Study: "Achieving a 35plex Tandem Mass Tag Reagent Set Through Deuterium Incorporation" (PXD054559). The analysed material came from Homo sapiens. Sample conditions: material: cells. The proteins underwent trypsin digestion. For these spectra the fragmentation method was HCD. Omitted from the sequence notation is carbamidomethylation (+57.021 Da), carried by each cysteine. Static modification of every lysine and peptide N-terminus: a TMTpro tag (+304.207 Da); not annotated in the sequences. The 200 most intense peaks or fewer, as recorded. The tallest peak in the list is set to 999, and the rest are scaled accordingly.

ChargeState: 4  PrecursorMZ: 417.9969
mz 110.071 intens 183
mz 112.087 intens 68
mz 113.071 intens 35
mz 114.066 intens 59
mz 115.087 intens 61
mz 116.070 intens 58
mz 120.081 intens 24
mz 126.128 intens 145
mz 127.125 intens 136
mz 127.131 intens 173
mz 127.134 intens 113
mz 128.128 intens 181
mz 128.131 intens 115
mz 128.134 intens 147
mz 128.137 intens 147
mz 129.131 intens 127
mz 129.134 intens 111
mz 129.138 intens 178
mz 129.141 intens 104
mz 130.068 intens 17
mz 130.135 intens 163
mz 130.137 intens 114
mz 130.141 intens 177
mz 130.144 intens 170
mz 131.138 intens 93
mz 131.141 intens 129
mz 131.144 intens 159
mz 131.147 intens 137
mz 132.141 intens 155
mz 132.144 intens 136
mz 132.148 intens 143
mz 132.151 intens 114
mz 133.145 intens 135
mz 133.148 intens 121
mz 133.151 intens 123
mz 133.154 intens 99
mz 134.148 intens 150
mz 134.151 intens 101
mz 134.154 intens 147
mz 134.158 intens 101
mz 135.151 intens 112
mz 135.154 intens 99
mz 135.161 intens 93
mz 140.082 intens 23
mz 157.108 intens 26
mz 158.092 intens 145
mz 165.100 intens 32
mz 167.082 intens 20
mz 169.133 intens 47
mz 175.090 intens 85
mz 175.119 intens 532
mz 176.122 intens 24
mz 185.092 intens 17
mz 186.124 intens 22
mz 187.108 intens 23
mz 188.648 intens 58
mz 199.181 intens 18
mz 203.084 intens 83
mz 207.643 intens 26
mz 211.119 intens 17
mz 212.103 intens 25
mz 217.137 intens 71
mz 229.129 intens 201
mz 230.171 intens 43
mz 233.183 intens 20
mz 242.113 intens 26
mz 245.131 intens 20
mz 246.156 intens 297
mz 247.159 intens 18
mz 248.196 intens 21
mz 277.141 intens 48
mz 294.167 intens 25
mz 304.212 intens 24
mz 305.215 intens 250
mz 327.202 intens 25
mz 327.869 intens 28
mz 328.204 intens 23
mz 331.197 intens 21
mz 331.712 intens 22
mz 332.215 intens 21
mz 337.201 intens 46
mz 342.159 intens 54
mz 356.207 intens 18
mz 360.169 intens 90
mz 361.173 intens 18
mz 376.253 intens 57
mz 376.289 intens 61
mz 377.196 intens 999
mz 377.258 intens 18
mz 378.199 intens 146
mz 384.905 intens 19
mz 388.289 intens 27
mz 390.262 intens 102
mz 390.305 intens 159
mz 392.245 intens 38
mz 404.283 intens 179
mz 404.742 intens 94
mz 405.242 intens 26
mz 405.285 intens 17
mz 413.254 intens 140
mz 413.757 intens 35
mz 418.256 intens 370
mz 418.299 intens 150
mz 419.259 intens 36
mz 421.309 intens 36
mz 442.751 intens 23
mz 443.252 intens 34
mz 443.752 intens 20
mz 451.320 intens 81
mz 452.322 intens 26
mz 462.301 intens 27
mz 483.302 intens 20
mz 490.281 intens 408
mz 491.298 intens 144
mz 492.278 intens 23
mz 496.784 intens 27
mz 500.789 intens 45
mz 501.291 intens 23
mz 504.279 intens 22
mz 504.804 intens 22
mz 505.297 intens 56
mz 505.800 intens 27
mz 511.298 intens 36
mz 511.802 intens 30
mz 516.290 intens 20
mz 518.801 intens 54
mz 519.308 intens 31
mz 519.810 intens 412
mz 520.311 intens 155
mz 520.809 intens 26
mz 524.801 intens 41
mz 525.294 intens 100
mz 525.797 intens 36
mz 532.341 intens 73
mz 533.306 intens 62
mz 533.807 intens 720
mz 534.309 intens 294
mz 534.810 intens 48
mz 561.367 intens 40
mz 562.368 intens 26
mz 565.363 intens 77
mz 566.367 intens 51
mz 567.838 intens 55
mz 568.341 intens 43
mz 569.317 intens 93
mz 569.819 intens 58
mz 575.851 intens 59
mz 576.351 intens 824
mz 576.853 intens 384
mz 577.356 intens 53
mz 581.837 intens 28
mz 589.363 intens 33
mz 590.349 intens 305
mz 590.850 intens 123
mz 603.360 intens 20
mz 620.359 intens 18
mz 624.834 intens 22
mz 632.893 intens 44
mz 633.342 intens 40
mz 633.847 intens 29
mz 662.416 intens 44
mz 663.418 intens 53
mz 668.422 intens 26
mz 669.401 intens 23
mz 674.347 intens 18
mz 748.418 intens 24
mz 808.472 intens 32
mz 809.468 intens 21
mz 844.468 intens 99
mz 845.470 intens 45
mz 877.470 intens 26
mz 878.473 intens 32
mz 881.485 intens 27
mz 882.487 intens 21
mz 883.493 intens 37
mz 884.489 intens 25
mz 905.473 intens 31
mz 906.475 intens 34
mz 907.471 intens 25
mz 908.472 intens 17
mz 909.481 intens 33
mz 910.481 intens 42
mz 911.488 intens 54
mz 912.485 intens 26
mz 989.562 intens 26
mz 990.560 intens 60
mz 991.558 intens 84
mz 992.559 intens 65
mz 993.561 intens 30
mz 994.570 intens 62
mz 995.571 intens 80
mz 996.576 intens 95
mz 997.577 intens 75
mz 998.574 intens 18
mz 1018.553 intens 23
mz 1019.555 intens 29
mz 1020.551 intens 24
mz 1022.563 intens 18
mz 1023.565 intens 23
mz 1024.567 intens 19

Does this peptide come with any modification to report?
None to report.

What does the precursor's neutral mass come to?
1667.958 Da; that is (m/z − 1.00728) times 4.

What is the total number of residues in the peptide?
Length: 12 residues.

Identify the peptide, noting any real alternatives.
VQHRPSGLIMAR, firm, 99%

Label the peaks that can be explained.
y3 (377.196); b7^2 (533.807); y1 (175.119); y4 (490.281); b8^2 (590.349); y2 (246.156); b7^2 iso1 (534.309); cleaved tag (305.215); y2-NH3 (229.129); imm H (110.071); tag reporter (128.128); b1 (404.283); tag reporter (129.138); tag reporter (130.141); tag reporter (127.131); tag reporter (130.144); tag reporter (130.135); tag reporter (131.144); tag reporter (132.141); tag reporter (134.148); tag reporter (128.134); tag reporter (128.137); tag reporter (134.154); y3 iso1 (378.199); tag reporter (126.128); y1-NH3 (158.092); tag reporter (132.148); b4^2 (413.254); tag reporter (131.147); tag reporter (132.144); tag reporter (127.125); tag reporter (133.145); tag reporter (131.141); tag reporter (129.131); tag reporter (133.151); b8^2 iso1 (590.850); tag reporter (133.148); tag reporter (128.131); tag reporter (132.151); tag reporter (130.137); tag reporter (127.134); tag reporter (135.151); tag reporter (129.134); tag reporter (129.141); tag reporter (134.158); tag reporter (134.151); b7-NH3^2 (525.294); y8 (844.468); tag reporter (133.154); tag reporter (135.154); b4-NH3^2 (404.742); tag reporter (135.161); y10^2 (569.317); tag reporter (131.138); y3-NH3 (360.169); internal MA-CO (175.090); internal MA (203.084); b2 (532.341); internal IM-CO (217.137); imm R-NH3 (112.087); a1 (376.289); y10^2 iso1 (569.819); b6^2 (505.297); b7^2 iso2 (534.810); b6^3 (337.201); y8 iso1 (845.470); y9^2 (500.789); b7-H2O^2 (524.801); y11^2 (633.342); b7-NH3^2 iso1 (525.797); b4^2 iso1 (413.757); b4-NH3 (808.472); y11^2 iso1 (633.847); b8-NH3^2 (581.837); b6-NH3^2 (496.784); b6^2 iso1 (505.800); internal PSG (242.113); y1-H2O (157.108); b4-NH3^2 iso1 (405.242); internal HR (294.167); y1 iso1 (176.122); y9^2 iso1 (501.291); y9-NH3^2 (492.278); b3 (669.401); y11-NH3^2 (624.834); b4-NH3 iso1 (809.468); y5 (603.360); internal IM (245.131); internal PS-H2O (167.082); y3-NH3 iso1 (361.173); y2 iso1 (247.159); b7^3 (356.207); b1 iso1 (405.285); internal PS (185.092)